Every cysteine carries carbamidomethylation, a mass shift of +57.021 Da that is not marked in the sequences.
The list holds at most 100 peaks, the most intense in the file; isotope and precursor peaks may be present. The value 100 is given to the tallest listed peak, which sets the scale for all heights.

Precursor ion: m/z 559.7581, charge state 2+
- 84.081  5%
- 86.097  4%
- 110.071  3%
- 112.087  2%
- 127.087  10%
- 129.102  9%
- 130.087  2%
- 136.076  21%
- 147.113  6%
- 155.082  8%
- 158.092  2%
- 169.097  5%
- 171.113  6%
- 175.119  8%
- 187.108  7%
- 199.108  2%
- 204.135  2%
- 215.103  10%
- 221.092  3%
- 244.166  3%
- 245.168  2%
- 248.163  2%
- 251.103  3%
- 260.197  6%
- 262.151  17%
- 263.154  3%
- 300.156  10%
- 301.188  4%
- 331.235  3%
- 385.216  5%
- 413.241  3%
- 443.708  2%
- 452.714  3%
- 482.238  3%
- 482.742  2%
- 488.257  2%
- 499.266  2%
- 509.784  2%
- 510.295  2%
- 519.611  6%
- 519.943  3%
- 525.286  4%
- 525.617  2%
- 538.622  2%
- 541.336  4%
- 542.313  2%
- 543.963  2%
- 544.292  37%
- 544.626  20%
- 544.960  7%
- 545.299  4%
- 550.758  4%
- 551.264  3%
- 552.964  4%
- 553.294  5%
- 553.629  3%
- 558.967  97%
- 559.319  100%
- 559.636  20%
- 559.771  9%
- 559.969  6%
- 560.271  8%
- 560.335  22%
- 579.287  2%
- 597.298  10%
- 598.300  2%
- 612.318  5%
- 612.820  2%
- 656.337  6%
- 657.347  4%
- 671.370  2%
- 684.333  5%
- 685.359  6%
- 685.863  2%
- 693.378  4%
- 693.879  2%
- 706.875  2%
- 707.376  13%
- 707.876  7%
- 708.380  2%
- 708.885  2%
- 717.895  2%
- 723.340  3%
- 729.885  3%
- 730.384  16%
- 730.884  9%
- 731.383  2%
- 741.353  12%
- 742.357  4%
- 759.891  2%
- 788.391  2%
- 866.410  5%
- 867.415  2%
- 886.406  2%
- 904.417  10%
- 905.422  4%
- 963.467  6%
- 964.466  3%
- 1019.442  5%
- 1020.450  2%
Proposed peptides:
1. VDYGSPDHTK - 0.99
Theoretical neutral mass: 1117.5040 Da; Precursor error: -2.1 ppm; Matched intensity: 20%; Cleavages seen: 8 of 9; Source protein: Thioredoxin-like protein 4B (TXNL4B, Q9NX01); Position in protein: 92-101; Organism: Homo sapiens; Precursor neutral mass: 1117.502 Da
What each peak is: 147.11 [y1] | 248.16 [y2] | 385.22 [y3] | 597.30 [y5] | 684.33 [y6] | 741.35 [y7] | 904.42 [y8] | 452.71 [y8²⁺] | 1019.44 [y9] | 215.10 [b2] | 129.10 [y1-H2O] | 130.09 [y1-NH3] | 482.24 [y4-H2O] | 579.29 [y5-H2O] | 723.34 [y7-H2O] | 886.41 [y8-H2O] | 443.71 [y8-H2O²⁺] | 187.11 [a2] | 550.76 [parent-H2O²⁺] | 84.08 [immonium K-NH3] | 110.07 [immonium H] | 136.08 [immonium Y] | 551.26 [parent-H2O²⁺ M+1] | 598.30 [y5 M+1] | 742.36 [y7 M+1] | 905.42 [y8 M+1] | 1020.45 [y9 M+1]

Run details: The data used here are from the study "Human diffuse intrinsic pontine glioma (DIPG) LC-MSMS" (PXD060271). Sample species: Homo sapiens. The sample: material: cells; extract: anti-Flag immunoprecipitation. The sample was digested using trypsin. Mass spectrometer Q Exactive HF, fragmentation HCD.